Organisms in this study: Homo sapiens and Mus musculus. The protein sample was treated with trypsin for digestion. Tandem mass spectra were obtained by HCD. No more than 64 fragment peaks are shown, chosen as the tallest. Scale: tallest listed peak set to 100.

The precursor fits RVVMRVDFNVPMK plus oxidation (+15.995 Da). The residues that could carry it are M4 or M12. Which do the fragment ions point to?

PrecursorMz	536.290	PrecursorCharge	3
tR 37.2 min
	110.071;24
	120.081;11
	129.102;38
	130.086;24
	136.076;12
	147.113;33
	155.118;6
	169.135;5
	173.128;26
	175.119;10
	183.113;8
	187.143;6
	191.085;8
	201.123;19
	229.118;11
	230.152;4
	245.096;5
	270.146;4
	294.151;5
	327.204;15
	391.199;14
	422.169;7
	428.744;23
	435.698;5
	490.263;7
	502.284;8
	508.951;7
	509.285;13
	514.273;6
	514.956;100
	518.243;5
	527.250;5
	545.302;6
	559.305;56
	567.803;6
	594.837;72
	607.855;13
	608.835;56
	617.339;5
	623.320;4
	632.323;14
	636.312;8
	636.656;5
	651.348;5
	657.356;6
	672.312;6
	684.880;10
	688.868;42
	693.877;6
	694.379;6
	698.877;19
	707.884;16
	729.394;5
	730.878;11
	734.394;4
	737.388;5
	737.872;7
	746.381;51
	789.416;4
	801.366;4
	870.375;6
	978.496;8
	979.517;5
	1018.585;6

Site assignment: M12 (RVVMRVDFNVPM(ox)K). ion(s): b7^2 at 428.744, b9^2 at 559.305 and b10^2 at 608.835 | fits: M12 | does not fit: M4.

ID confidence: very strong
Matched peaks: 120.081 -> b2-NH3^2, 129.102 -> y1-H2O, 130.086 -> y1-NH3, 147.113 -> y1, 294.151 -> y2, 327.204 -> y3-CH4SO, 391.199 -> y3, 428.744 -> b7^2, 490.263 -> y4, 502.284 -> b8^2, 514.956 -> parent-CH4SO^3, 559.305 -> b9^2, 608.835 -> b10^2, 657.356 -> b11^2, 730.878 -> b12^2